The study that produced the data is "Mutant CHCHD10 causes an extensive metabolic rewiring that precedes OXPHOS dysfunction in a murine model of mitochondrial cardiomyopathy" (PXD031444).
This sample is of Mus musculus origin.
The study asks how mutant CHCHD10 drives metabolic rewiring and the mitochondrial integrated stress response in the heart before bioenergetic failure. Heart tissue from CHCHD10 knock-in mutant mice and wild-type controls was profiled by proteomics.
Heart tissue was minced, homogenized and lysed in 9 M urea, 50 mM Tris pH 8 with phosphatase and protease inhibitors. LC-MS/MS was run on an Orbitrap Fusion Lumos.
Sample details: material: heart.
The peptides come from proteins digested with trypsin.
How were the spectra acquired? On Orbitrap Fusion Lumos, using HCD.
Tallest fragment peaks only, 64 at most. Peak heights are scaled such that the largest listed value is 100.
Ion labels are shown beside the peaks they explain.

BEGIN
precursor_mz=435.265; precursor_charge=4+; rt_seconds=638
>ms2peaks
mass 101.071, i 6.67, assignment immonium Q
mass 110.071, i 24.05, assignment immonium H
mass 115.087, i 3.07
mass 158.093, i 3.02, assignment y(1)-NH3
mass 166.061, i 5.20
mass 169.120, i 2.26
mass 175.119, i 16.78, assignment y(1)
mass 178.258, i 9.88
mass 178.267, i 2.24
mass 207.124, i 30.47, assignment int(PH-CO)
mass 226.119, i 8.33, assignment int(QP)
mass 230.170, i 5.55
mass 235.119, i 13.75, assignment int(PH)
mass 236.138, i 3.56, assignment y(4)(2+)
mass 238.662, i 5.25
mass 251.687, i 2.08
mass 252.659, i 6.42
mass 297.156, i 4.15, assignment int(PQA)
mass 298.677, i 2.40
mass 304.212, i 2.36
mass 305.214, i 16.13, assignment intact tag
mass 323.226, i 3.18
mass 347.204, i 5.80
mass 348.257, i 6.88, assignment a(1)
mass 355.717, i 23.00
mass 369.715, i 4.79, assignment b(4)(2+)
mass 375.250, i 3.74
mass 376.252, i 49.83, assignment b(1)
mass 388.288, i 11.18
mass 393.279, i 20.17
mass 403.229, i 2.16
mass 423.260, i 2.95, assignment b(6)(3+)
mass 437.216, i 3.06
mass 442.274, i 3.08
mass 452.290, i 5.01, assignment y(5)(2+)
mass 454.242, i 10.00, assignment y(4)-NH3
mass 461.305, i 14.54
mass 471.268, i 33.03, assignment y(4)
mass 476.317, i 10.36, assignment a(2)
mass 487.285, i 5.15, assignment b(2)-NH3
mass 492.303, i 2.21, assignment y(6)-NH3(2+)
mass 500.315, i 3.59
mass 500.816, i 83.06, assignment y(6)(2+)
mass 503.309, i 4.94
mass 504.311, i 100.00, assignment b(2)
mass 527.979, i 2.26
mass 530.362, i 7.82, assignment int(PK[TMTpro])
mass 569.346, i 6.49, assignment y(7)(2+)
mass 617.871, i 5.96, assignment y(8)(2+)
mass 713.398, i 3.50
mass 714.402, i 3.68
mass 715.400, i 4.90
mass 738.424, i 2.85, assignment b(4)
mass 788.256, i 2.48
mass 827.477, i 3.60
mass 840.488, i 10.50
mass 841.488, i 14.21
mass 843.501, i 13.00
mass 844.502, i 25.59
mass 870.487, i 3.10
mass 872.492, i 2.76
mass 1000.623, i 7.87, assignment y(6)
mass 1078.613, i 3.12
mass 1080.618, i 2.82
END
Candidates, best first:
- [TMTpro]-AQPHPK[TMTpro]PQAR (confident, 99%)
Molecular formula: C65[13C]14H130N20[15N]4O19
Theoretical neutral mass: 1737.0295 Da
Bonds covered: 7 of 9
Neutral mass: 1737.031 Da